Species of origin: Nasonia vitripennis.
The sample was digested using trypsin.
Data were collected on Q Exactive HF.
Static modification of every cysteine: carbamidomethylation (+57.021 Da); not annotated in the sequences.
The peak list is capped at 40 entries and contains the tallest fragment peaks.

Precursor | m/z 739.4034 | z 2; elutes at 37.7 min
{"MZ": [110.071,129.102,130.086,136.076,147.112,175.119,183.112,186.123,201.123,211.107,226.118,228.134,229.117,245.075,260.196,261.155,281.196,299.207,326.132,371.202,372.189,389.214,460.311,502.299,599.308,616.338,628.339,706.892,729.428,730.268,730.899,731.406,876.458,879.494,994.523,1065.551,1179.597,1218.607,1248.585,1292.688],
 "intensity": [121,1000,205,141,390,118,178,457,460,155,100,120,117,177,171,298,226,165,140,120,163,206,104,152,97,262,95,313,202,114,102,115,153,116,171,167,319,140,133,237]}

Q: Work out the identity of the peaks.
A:
147.112	y1
260.196	y2
460.311	y4
879.494	y7
994.523	y8
1065.551	y9
1179.597	y10
1292.688	y11
186.123	b2
299.207	b3
599.308	b6
1218.607	b11
129.102	y1-H2O
130.086	y1-NH3
281.196	b3-H2O
136.076	Imm-Y

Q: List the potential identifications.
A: GKLNADQQYSLIK
How sure: 99%
Further peaks fit a co-eluting peptide: EVDEQM(+15.99)LNIQNK (2+, m/z 738.86): b2 229.117, y2 261.155, y3 389.214, y4 502.299, y5 616.338, y6 729.428, y7 876.458, y10 1248.585